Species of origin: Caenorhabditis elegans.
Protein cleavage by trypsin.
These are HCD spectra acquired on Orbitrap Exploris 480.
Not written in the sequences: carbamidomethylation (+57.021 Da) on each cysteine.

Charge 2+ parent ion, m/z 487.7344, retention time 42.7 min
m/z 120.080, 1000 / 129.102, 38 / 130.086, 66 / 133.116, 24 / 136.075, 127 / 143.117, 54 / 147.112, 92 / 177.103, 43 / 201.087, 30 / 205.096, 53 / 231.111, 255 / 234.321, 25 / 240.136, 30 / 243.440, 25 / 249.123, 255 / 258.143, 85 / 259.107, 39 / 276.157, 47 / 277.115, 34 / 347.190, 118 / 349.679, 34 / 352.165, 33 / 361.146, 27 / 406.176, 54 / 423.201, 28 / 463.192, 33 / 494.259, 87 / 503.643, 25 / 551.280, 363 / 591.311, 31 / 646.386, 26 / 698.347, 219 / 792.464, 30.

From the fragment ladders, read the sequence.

The precursor, m/z 487.7344 with charge state 2+, has neutral mass 973.454 Da.

y ions, from the C-terminus, starting at water plus a proton (19.018):
y1 147.112: +128.094 = K
y2 276.157: +129.045 = E
y3 347.190: +71.033 = A
y4 494.259: +147.069 = F
y5 551.280: +57.021 = G
y6 698.347: +147.067 = F
Intact peptide (MH+) less the final y ion: 276.11 = maybe E + F; order not shown

Putting the steps together: {276.11}FGFAEK. This is not a full sequence.

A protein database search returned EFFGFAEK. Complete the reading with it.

The gap of 276.11 is EF, calculated 276.111.
Peptide mass: 973.455 Da (calculated).

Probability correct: 99%
Fragment annotation: 120.080 imm(F), 129.102 y1-18, 130.086 y1-17, 147.112 y1, 177.103 int(FG-28), 201.087 int(AE), 205.096 int(FG), 249.123 a2, 258.143 y2-18, 259.107 b2-18, 276.157 y2, 277.115 b2, 347.190 y3, 349.679 y6^2, 352.165 int(FFG), 406.176 b3-18, 423.201 int(FGFA), 463.192 b4-18, 494.259 y4, 551.280 y5, 698.347 y6